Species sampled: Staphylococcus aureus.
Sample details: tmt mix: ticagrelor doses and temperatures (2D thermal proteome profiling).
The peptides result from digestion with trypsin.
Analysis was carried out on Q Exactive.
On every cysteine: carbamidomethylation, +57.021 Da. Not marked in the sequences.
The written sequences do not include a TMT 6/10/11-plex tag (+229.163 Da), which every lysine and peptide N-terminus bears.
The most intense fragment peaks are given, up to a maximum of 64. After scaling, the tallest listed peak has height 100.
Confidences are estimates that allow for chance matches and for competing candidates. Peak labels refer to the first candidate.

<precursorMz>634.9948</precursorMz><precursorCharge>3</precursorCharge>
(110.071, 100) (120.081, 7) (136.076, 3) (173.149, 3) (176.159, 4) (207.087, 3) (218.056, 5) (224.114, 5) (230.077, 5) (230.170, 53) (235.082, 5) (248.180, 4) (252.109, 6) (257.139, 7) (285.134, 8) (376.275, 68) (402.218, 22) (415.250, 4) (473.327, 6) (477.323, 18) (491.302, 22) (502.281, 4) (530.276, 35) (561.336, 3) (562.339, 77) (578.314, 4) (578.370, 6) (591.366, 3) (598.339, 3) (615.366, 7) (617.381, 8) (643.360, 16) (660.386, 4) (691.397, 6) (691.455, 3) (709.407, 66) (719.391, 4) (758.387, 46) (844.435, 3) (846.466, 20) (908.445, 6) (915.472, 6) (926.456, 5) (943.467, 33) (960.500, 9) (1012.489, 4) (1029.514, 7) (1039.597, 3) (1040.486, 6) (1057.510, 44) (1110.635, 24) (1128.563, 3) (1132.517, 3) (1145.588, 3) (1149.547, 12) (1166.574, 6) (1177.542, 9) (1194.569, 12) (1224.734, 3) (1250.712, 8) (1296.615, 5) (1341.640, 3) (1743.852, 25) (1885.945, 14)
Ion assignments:
110.071 → immonium H
120.081 → immonium F
224.114 → int NH-CO
230.077 → int DN
230.170 → tag ion
252.109 → int NH
257.139 → int HF-CO
285.134 → int HF
376.275 → y1
402.218 → b2
491.302 → y2
502.281 → a3
530.276 → b3
562.339 → y3
615.366 → a4
643.360 → b4
691.397 → y4-H2O
709.407 → y4
758.387 → b5
846.466 → y5
915.472 → a7
943.467 → b7
960.500 → y6
1029.514 → a8
1040.486 → b8-NH3
1057.510 → b8
1128.563 → y8-NH3
1145.588 → y8
1166.574 → a9
1177.542 → b9-NH3
1194.569 → b9
1341.640 → b10
Possible peptides:
1) GDQIDNANHFADK (prob. 99%)
Theoretical neutral mass: 1901.9637 Da | Intensity explained: 78% | Bonds covered: 10 of 12 | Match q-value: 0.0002 | Species: Staphylococcus aureus | Measured neutral mass: 1901.963 Da